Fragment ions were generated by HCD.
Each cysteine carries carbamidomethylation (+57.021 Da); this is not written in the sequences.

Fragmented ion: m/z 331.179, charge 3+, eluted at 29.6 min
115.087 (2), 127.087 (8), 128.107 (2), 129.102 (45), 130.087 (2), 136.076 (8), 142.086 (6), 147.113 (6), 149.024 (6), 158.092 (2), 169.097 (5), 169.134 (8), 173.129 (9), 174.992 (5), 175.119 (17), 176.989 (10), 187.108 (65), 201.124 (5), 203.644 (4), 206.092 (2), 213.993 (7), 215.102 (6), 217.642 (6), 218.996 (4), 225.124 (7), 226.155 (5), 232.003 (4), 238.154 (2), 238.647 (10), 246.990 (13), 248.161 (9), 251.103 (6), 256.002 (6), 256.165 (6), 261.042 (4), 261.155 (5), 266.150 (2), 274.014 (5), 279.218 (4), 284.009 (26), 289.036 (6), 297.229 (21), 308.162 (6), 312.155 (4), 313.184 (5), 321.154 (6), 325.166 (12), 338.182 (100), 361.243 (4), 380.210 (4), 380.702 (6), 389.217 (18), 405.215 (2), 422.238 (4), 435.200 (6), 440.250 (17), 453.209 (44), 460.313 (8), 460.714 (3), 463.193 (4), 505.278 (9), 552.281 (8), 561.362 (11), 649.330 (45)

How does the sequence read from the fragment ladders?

Neutral precursor mass: 990.515 Da, from m/z 331.179 at charge 3+.

y-ion ladder, read starting at the C-terminus, from H2O plus a proton (19.018):
y1 175.119: +156.101 = R
y2 338.182: +163.063 = Y
y3 453.209: +115.027 = D
y4 552.281: +99.072 = V
y5 649.330: +97.049 = P
From the last y ion up to MH+: 342.19 = a gap that could be R + W

b-ion series, N-terminus onward, starting at 1.007 (a proton):
b2 215.102: +214.095 = a gap that could be D + V
b4 440.250: +225.148 = a gap that could be K + P

From b 215.102, y 649.330 and the neutral mass: 128.10 = K

That gives <gap 214.095>KPVDYR; these steps do not settle the rest.

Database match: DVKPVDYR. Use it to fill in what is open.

214.095 Da is DV, whose residues add up to 214.095.
Peptide mass: 990.513 Da (calculated).

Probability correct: 99%
Fragment annotation: 175.119 is y1; 338.182 is y2; 453.209 is y3; 552.281 is y4; 649.330 is y5; 325.166 is y5^2; 389.217 is y6^2; 215.102 is b2; 440.250 is b4; 158.092 is y1-NH3; 321.154 is y2-NH3; 435.200 is y3-H2O; 380.210 is y6-H2O^2; 380.702 is y6-NH3^2; 422.238 is b4-H2O; 261.155 is b5-H2O^2; 187.108 is a2; 226.155 is internal-KP; 312.155 is internal-PVD; 136.076 is Imm-Y